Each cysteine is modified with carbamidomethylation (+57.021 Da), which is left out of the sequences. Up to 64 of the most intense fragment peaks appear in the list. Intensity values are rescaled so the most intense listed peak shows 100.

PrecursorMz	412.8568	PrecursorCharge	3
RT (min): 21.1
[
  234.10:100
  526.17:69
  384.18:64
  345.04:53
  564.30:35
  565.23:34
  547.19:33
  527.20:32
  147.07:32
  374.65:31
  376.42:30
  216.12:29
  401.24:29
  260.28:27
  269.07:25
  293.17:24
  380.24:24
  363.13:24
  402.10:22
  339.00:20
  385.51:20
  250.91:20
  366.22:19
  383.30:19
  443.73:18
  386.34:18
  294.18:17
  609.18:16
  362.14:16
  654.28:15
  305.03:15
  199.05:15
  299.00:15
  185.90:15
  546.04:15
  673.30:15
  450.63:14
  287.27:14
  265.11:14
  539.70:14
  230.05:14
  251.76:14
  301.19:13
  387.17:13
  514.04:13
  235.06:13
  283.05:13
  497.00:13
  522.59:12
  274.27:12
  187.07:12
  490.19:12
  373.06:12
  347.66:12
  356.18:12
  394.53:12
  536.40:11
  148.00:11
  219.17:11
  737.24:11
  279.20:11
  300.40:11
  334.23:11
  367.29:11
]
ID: KGTNYM[Oxidation]YESK
Chance of being right: 99%
Modified residues: oxidation on M6 | Chemical formula: C53H81N13O19S | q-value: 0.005 | Source protein: Copper amine oxidase domain protein (HMPREF0389_01225, D6GSY8) | Residues: 547-556 | Species: Filifactor alocis
What each peak is: y1 at 147.07; y2-H2O at 216.12; y2 at 234.10; b6^2 at 356.18; y3 at 363.13; b4-NH3 at 384.18; b4 at 401.24; y4 at 526.17; y4 13C at 527.20; b5 at 564.30; y5 at 673.30

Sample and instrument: The sample comes from Filifactor alocis. Conditions of this sample: material: cells; medium: fastidious anaerobe agar; time: 3 days; extract: tryptic digest (PreOmics iST). Protein digestion was performed with trypsin. MS instrument: Orbitrap Fusion | fragmentation: HCD. MS2 resolution: low (0.5 m/z tolerance).